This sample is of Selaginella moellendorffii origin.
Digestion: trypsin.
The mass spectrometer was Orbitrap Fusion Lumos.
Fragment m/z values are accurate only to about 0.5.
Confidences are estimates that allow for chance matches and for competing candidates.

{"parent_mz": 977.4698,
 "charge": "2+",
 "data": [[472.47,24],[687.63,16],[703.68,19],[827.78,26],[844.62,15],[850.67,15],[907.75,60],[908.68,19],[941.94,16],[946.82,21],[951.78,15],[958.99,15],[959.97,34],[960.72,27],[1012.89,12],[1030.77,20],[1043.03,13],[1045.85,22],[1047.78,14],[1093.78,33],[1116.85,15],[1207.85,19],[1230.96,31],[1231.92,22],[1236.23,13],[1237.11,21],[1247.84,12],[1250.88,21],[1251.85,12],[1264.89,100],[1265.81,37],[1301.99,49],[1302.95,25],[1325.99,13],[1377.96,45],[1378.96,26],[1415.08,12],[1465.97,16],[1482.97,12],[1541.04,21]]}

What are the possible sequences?
WNLYLGNWGYNTPAER (prob. 99%)

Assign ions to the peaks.
y11	1264.89
y8	907.75
y12	1377.96
y11 M+1	1265.81
y9	1093.78
y14^2+	827.78
y12 M+1	1378.96
y4	472.47
b10-NH3	1250.88
y13	1541.04
b8-NH3	1030.77
y10	1207.85
y8 M+1	908.68
y6	687.63
b12-NH3	1465.97
y7	850.67
b7-NH3	844.62
b8	1047.78
b10-NH3 M+1	1251.85
b12	1482.97
y11-NH3	1247.84

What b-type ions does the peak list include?
b8 and b12.

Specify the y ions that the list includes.
y4, y6, y7, y8, y9, y10, y11, y12, y13 and y14.